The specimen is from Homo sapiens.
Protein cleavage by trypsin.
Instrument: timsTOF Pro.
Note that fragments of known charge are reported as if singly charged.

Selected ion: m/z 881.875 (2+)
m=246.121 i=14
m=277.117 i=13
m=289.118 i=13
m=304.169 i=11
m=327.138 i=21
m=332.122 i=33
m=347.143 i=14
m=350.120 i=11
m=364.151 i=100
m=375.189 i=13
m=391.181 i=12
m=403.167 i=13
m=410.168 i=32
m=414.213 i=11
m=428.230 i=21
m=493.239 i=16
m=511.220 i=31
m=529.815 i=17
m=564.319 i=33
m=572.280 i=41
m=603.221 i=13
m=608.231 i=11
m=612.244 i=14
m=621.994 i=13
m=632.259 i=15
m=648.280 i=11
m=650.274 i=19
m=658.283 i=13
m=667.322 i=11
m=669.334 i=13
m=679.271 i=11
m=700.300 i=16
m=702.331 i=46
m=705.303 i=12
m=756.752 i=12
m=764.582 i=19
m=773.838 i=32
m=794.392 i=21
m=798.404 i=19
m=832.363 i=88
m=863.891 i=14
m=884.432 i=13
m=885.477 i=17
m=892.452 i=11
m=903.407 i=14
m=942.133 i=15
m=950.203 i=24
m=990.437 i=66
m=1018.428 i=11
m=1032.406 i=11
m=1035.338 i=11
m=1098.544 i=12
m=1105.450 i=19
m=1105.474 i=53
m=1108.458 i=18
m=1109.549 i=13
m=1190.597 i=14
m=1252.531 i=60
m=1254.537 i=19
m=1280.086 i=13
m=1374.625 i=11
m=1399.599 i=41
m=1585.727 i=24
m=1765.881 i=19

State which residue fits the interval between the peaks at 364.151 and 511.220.
A gap of 147.069 fits phenylalanine (F), residue mass 147.068.

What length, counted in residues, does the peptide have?
Residues: 14.

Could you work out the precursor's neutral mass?
Subtract 1.00728 from the m/z and multiply the result by 2: 1761.735 Da.

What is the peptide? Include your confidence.
* SEFFFDSAMESYFR [very high]

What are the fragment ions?
364.151,b3
832.363,y6
990.437,y8
1252.531,y10
1399.599,y11
572.280,y4
410.168,internal FFD
773.838,y12++
511.220,b4
1105.450,y9
700.300,y11++
903.407,y7
658.283,b5

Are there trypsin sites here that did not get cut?
No missed sites.

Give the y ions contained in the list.
y4, y6, y7, y8, y9, y10, y11 and y12.